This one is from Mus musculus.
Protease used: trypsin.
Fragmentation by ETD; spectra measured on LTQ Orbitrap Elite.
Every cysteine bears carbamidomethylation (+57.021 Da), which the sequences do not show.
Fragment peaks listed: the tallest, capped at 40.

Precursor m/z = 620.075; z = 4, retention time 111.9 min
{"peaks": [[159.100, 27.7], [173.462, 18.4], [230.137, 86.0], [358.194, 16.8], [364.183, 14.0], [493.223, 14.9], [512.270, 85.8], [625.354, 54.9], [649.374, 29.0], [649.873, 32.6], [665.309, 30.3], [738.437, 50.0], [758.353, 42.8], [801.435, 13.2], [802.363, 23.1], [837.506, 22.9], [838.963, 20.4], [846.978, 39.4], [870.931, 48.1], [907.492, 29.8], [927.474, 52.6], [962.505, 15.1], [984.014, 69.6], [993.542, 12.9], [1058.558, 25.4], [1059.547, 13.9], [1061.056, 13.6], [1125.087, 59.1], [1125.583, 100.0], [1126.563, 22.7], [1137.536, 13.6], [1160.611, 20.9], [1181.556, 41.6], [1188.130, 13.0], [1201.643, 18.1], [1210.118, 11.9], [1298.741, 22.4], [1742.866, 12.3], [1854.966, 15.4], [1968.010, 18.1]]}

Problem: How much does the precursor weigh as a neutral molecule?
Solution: That works out to 2476.271 Da: (m/z − 1.00728) × 4.

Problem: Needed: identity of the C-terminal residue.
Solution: Arginine (R)

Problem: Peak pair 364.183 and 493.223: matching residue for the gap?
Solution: It works out to 129.040, which fits glutamate (E) (residue mass 129.043).

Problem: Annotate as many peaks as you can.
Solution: z1 +R (159.100), z2 +A (230.137), z3 +Q (358.194), z5 +GP (512.270), z6 +L (625.354), z7 +L (738.437), z8 +V (837.506), z12++ (649.374), z15++ +EIH (838.963), z16++ +H (907.492), z18++ +AT (993.542), c4 (364.183), c5 +E (493.223), c7 +AT (665.309), c8 +H (802.363), c11 +EIH (1181.556), c16++ (870.931), c17++ +L (927.474), c18++ +L (984.014), c20++ +GP (1061.056), c21++ +Q (1125.087), z12+H (1298.741), z12++ iso1 (649.873), c21++ iso1 (1125.583)

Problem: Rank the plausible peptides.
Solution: SASTEATHEIHYIPSVLLGPQAR
Conf.: 0.99

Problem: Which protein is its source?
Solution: Astrotactin-2 (Astn2, Q80Z10), residues 255 to 277.

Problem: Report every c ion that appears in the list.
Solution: c4, c5, c7, c8, c11, c16, c17, c18, c20 and c21.

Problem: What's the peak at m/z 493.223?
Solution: The identity of the m/z 493.223 peak is c5: the first 5 residues (SASTE), charge 1+.

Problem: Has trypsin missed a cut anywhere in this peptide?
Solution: No missed cleavages.